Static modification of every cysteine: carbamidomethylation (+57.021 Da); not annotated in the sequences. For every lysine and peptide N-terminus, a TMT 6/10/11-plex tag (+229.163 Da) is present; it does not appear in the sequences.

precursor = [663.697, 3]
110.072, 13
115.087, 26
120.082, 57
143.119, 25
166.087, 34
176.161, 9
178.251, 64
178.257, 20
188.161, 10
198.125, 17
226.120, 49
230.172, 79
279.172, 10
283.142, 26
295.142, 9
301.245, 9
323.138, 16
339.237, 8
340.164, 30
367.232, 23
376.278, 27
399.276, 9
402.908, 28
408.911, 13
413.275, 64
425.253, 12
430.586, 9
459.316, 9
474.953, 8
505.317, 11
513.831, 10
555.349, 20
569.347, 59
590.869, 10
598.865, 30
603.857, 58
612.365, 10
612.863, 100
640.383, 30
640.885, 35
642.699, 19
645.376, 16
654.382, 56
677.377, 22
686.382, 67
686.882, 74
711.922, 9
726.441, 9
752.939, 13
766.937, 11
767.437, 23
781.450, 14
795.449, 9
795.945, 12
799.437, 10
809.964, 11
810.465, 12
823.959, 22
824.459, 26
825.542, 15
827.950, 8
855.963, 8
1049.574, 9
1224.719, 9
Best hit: HTKPSQSM(ox)PQGGIF
Conf.: 98%
Modified residues: oxidation on M8
Formula: C82[13C]8H143N21[15N]2O25S
Explained intensity: 49%
Bond coverage: 8 of 13
Protein: Large ribosomal subunit protein uL24 (rplX, Q250M1)
Position in protein: 51-64
Protein's organism: Desulfitobacterium hafniense
Precursor neutral mass: 1988.069 Da
Peptide ends: one end was not made by the enzyme
Peak assignments:
* 166.087 = y1
* 279.172 = y2
* 367.232 = b1
* 825.542 = b3
* 413.275 = b3++
* 505.317 = b5++
* 569.347 = b6++
* 1224.719 = b7
* 612.863 = b7++
* 686.382 = b8++
* 855.963 = b12++
* 603.857 = b7-H2O++
* 677.377 = b8-H2O++
* 339.237 = a1
* 283.142 = internal PQG
* 340.164 = internal PQGG
* 110.072 = immonium H
* 120.082 = immonium F
* 230.172 = intact tag
* 686.882 = b8++ iso1

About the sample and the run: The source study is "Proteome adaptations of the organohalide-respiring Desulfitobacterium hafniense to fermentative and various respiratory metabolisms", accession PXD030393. Sample species: Desulfitobacterium hafniense DCB-2. Recorded for this sample: strain: DCB-2; material: cells; extract: OFF-Gel peptide fraction; fraction: 11. Cleavage enzyme: trypsin. MS instrument: Orbitrap Fusion Lumos | fragmentation: HCD.